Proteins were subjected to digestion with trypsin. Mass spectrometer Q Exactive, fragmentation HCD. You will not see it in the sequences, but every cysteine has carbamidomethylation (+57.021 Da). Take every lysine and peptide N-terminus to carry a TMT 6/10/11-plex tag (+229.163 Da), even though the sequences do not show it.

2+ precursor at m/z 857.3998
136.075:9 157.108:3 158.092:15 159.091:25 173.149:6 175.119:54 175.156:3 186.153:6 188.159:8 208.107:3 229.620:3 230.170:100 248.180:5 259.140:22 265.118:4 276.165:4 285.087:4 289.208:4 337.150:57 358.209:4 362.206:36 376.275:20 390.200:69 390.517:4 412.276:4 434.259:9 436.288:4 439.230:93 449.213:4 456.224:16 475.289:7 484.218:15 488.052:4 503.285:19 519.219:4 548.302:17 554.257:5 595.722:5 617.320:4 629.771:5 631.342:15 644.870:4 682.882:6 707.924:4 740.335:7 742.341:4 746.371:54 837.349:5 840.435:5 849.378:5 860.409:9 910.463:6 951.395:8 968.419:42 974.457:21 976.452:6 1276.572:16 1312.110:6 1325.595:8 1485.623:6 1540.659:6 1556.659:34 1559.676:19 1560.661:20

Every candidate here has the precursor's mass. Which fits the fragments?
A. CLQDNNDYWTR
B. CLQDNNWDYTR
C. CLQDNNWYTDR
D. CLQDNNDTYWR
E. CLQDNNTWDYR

The answer is CLQDNNWDYTR, option B. Matched b and y ions stand at 10 for A, 12 for B, 10 for C, 9 for D and 9 for E.

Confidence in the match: 99%
Peaks accounted for:
imm. Y: 136.08
y(1)-H2O: 157.11
y(1)-NH3: 158.09
imm. W: 159.09
y(1): 175.12
intact tag: 230.17
y(2)-NH3: 259.14
int(YT): 265.12
y(2): 276.17
a(1): 362.21
b(1): 390.20
y(3): 439.23
a(2): 475.29
b(2): 503.29
y(4): 554.26
b(3): 631.34
y(5): 740.34
b(4): 746.37
y(6)-NH3: 837.35
b(5): 860.41
y(7)-NH3: 951.40
y(7): 968.42
b(6): 974.46